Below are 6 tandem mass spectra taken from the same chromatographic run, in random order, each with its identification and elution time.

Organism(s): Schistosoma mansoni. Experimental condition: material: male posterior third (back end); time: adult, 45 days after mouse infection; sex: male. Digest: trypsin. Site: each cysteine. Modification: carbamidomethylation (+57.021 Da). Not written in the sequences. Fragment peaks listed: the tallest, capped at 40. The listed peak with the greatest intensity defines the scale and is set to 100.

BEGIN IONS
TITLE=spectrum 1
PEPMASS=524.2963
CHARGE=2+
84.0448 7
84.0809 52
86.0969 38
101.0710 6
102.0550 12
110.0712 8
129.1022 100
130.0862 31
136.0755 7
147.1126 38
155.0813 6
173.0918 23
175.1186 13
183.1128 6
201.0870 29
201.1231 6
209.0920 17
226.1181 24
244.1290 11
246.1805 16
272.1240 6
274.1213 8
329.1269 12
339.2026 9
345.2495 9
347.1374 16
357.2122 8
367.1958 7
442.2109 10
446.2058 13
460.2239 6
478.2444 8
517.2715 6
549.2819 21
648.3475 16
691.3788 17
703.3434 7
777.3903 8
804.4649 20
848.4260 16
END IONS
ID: DKLCSVVVK, probability 0.99
Fragment matches: y1 at 147.1126, y2 at 246.1805, y3 at 345.2495, y6 at 691.3788, y7 at 804.4649, b2 at 244.1290, b3 at 357.2122, b6 at 703.3434, y1-H2O at 129.1022, y1-NH3 at 130.0862, b2-H2O at 226.1181, b3-H2O at 339.2026, internal CSV-H2O at 329.1269, internal CSV at 347.1374, internal CSVV at 446.2058, internal LCSV at 460.2239, K-NH3 immonium at 84.0809, L/I immonium at 86.0969
Probable second peptide in the scan: AEAEVAAMTR, charge 2, m/z 524.76; its peaks: y1 at 175.1186, b2 at 201.0870, b3 at 272.1240, y4 at 478.2444, y5 at 549.2819, y6 at 648.3475, y7 at 777.3903, y8 at 848.4260
RT (min): 30.3

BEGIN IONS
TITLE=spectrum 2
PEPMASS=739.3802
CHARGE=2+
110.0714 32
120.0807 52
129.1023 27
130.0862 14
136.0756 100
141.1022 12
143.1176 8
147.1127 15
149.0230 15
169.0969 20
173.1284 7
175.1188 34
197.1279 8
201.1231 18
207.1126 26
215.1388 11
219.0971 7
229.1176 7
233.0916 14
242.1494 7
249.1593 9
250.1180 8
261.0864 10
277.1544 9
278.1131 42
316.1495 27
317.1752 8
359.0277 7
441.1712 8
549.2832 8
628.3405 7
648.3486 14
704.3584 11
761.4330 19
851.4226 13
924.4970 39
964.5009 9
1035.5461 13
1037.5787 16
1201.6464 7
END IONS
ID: YNYLYLVCLTR, probability 0.99
Fragment matches: y1 at 175.1188, y4 at 549.2832, y5 at 648.3486, y6 at 761.4330, y7 at 924.4970, y8 at 1037.5787, b2 at 278.1131, b2-NH3 at 261.0864, a2 at 250.1180, internal LT-H2O at 197.1279, internal LT at 215.1388, internal YL-CO at 249.1593, internal YL at 277.1544, Y immonium at 136.0756
RT (min): 152.0

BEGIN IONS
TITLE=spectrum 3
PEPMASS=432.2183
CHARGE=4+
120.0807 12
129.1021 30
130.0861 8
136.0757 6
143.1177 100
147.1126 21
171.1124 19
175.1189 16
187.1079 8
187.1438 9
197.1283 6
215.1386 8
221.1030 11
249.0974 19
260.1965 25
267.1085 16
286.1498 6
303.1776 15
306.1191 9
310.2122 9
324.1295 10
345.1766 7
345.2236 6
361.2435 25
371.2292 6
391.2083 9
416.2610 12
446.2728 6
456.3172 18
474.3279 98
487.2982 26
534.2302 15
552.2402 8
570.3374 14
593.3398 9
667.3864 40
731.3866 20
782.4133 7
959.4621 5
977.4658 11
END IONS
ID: EHGIDVTKDPM[Oxidation]ALQR, probability 0.99
Fragment matches: y1 at 175.1189, y2 at 303.1776, y3 at 416.2610, y4 at 487.2982, y6 at 731.3866, b2 at 267.1085, b3 at 324.1295, b5 at 552.2402, y2-NH3 at 286.1498, y5-CH4SO at 570.3374, y6-CH4SO at 667.3864, y7-CH4SO at 782.4133, b2-H2O at 249.0974, b3-H2O at 306.1191, b5-H2O at 534.2302, b9-H2O at 977.4658, internal TKD at 345.1766
RT (min): 46.6

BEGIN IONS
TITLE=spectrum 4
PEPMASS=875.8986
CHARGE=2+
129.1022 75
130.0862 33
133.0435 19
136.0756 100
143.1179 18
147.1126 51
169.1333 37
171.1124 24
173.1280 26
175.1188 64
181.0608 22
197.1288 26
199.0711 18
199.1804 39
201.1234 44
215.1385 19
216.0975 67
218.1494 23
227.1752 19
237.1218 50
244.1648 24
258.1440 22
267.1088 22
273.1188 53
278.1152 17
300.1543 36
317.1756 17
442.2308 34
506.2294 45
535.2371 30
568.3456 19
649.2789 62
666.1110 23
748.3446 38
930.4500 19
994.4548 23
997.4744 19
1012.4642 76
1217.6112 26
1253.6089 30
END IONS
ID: SQGYGFVTYVNSDDAK, probability 0.99
Fragment matches: y1 at 147.1126, y2 at 218.1494, y5 at 535.2371, y6 at 649.2789, y7 at 748.3446, y9 at 1012.4642, b2 at 216.0975, b3 at 273.1188, y1-H2O at 129.1022, y1-NH3 at 130.0862, y2-NH3 at 201.1234, y9-H2O at 994.4548, b2-NH3 at 199.0711, internal GYG at 278.1152, Y immonium at 136.0756
RT (min): 94.1

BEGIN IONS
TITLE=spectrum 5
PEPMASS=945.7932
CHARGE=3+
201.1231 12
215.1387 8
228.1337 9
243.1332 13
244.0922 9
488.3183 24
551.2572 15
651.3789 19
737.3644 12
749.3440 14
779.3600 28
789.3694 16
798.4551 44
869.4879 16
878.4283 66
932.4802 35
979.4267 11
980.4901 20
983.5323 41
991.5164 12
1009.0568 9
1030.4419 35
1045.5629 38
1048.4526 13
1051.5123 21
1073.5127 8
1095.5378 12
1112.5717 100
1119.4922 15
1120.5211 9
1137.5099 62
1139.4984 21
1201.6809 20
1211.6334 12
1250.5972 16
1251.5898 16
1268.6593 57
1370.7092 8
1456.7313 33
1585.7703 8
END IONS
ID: HGLFFM[Oxidation]ETSALESTGVENAFYSILR, probability 0.99
Fragment matches: y4 at 488.3183, y5 at 651.3789, y6 at 798.4551, y7 at 869.4879, y8 at 983.5323, y9 at 1112.5717, y10 at 1211.6334, y11 at 1268.6593, y13 at 1456.7313, y14 at 1585.7703, b6 at 749.3440, b8 at 979.4267, b10 at 1137.5099, b11 at 1250.5972, y9-NH3 at 1095.5378, b9-H2O at 1048.4526, b10-H2O at 1119.4922, internal SI at 201.1231, internal LE-CO at 215.1387, internal LE at 243.1332, internal EN at 244.0922, b11 isotope at 1251.5898
RT (min): 197.4

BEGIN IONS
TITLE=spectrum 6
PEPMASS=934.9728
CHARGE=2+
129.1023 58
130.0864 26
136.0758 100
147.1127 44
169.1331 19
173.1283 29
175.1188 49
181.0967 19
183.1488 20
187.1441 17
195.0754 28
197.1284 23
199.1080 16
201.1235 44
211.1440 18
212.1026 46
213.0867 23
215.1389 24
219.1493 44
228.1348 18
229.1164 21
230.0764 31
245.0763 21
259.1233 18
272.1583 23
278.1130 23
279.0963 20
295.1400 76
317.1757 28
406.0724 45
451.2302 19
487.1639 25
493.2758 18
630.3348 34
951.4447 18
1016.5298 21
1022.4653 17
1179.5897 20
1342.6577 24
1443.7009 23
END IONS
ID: NPTITYYCLLHAFQK, probability 0.99
Fragment matches: y1 at 147.1127, y4 at 493.2758, y5 at 630.3348, y8 at 1016.5298, y9 at 1179.5897, y10 at 1342.6577, y11 at 1443.7009, b2 at 212.1026, y1-H2O at 129.1023, y1-NH3 at 130.0864, b2-NH3 at 195.0754, b3-H2O at 295.1400, internal YYC at 487.1639, Y immonium at 136.0758
RT (min): 143.4